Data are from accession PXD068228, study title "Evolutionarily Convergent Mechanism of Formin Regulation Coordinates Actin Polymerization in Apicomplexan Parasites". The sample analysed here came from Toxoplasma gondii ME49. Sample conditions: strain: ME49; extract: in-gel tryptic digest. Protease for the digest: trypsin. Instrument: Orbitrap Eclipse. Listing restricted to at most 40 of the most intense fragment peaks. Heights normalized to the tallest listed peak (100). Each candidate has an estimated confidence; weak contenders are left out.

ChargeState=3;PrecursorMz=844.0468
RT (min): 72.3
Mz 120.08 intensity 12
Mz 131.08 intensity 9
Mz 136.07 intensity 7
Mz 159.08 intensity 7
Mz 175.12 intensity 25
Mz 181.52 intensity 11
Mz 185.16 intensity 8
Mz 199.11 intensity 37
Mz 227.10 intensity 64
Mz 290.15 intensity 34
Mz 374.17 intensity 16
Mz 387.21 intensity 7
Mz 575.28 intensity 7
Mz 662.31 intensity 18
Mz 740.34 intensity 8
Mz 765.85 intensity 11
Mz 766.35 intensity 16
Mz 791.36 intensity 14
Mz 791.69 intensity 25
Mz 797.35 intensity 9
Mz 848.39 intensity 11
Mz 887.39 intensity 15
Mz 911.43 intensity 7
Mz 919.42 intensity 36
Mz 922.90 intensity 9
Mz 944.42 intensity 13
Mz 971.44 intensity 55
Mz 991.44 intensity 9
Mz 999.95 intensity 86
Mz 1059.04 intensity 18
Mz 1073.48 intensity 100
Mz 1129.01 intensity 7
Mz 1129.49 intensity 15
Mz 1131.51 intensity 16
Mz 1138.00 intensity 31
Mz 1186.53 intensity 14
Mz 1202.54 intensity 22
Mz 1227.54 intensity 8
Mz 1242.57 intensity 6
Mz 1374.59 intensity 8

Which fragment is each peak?
120.08 (imm(F)); 131.08 (a2); 159.08 (b2); 175.12 (y1); 199.11 (internal PE-CO); 227.10 (internal PE); 290.15 (y2); 374.17 (internal PEF); 575.28 (y5); 662.31 (y6); 765.85 (y14++); 766.35 (y14++ isotope); 791.36 (y23+++); 791.69 (y23+++ isotope); 797.35 (b17-H2O++); 848.39 (y7); 887.39 (y17++); 919.42 (y8); 922.90 (y18++); 971.44 (y19++); 991.44 (y20-NH3++); 999.95 (y20++); 1073.48 (y21++); 1129.01 (y22-H2O++); 1129.49 (y22-NH3++); 1131.51 (y10); 1138.00 (y22++); 1186.53 (y23++); 1202.54 (y11); 1374.59 (y13)

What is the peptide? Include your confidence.
SAPEFGPAGADRGDAPDAWSLGDDR 99%